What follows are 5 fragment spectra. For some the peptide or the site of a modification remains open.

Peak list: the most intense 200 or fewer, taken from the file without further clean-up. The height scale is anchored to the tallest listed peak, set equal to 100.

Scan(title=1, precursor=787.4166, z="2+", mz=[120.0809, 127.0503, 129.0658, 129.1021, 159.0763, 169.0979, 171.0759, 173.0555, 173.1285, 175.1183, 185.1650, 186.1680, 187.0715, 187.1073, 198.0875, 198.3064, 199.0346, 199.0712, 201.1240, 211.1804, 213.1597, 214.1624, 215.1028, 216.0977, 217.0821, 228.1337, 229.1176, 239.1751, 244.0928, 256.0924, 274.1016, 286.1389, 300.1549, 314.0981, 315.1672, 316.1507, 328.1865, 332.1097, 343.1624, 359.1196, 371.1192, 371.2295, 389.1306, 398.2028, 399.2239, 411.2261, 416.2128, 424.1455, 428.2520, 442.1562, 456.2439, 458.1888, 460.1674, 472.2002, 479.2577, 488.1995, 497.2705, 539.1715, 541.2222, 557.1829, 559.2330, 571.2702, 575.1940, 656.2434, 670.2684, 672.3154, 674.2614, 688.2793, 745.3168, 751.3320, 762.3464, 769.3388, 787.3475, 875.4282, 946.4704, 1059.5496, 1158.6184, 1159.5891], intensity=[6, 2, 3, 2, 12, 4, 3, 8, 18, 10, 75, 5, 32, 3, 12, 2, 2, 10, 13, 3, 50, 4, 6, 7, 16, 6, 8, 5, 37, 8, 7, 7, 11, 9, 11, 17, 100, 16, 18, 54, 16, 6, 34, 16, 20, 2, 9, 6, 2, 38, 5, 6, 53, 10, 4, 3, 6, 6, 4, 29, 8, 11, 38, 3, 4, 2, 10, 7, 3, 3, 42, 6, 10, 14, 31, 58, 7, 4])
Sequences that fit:
1) SLNTVLALPMSE[Methyl]ER, 45%
2) SLNTVLALPMSEE[Methyl]R, 45%
Taxon: Bacillus subtilis
Measured neutral mass: 1572.819 Da
Peak annotations, taking the likeliest candidate:
- a2, 173.1285
- y1, 175.1183
- b2, 201.1240
- b3, 315.1672
- b4-H2O, 398.2028
- b4, 416.2128
- internal LNTV, 428.2520
- b5-H2O, 497.2705
- y6-NH3, 745.3168
- y6, 762.3464
- y7, 875.4282
- y8, 946.4704
- y9, 1059.5496
- y10, 1158.6184

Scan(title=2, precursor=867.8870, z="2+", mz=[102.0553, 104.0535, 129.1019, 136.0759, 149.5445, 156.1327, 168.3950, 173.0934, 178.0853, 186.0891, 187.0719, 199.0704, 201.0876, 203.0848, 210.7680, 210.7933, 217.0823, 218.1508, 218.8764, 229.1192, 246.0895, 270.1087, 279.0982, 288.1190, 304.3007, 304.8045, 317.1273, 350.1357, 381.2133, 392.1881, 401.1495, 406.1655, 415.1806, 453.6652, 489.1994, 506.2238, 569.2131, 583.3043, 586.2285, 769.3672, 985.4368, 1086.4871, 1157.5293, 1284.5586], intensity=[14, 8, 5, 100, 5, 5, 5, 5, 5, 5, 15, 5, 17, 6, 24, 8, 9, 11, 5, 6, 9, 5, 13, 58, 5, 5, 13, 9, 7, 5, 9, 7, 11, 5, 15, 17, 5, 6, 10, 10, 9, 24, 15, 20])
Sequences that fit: unidentified
Measured neutral mass: 1733.759 Da

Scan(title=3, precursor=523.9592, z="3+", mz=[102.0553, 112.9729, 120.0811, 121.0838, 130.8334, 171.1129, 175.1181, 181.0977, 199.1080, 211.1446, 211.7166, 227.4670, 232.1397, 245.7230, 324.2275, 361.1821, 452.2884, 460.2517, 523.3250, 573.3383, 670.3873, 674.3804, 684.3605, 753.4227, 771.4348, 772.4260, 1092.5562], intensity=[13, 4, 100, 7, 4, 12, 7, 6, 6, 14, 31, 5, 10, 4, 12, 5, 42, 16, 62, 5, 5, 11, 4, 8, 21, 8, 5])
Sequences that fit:
1) LPEPSSISLRKEGR picked at isotope +1, 30%
Measured neutral mass: 1568.856 Da (M+1 peak)
Peak annotations:
- imm(E), 102.0553
- y1, 175.1181
- y3(2+), 181.0977
- b2, 211.1446
- y2, 232.1397
- y3, 361.1821

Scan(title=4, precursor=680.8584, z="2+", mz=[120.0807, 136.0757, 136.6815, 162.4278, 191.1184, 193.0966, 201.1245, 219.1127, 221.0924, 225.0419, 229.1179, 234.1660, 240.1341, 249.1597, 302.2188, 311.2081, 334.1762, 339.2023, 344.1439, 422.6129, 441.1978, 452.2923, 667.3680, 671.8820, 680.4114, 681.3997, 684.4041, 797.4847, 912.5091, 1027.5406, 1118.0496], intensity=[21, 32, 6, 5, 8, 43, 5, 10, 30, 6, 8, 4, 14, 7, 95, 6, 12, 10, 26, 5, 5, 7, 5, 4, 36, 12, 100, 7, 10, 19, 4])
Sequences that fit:
1) GYLDDIPVADIR[Methyl], 85%
Molecular formula: C61H97N15O20
Theoretical neutral mass: 1359.7034 Da
Mass error: -0.9 ppm
Taxon: Bacillus subtilis
Measured neutral mass: 1359.702 Da
Order not fixed by the main ion series: G1-Y2, P7-D10, I11-R12
Peak annotations:
- imm(Y), 136.0757
- a2, 193.0966
- internal LD-CO, 201.1245
- b2, 221.0924
- internal LD, 229.1179
- y2, 302.2188
- b3, 334.1762
- internal LDD, 344.1439
- internal DDIP, 441.1978
- y6, 684.4041
- y7, 797.4847
- y8, 912.5091
- y9, 1027.5406

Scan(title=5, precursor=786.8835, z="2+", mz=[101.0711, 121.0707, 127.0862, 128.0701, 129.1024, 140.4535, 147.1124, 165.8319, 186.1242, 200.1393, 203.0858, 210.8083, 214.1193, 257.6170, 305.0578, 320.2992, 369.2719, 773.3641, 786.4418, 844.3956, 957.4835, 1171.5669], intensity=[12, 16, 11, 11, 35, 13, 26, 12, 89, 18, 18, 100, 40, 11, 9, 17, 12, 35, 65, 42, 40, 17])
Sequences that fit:
1) MAAQDVLAGPE[Methyl]AEEK, 15%
2) MAAQDVLAGPEAE[Methyl]EK, 15%
3) MAAQDVLAGPEAEE[Methyl]K, 15%
Measured neutral mass: 1571.752 Da
Peak annotations, taking the likeliest candidate:
- imm(Q), 101.0711
- y1-H2O, 129.1024
- y1, 147.1124
- b2, 203.0858
- y7, 773.3641
- y8, 844.3956
- y9, 957.4835
- y11, 1171.5669

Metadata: The biological material was derived from Bacillus subtilis subsp. subtilis str. 168. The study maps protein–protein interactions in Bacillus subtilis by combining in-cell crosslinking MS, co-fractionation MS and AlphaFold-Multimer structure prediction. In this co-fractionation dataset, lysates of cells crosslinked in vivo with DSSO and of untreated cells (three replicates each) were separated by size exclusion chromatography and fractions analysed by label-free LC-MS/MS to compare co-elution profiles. Digestion of the proteins employed trypsin. Acquisition was done on Q Exactive.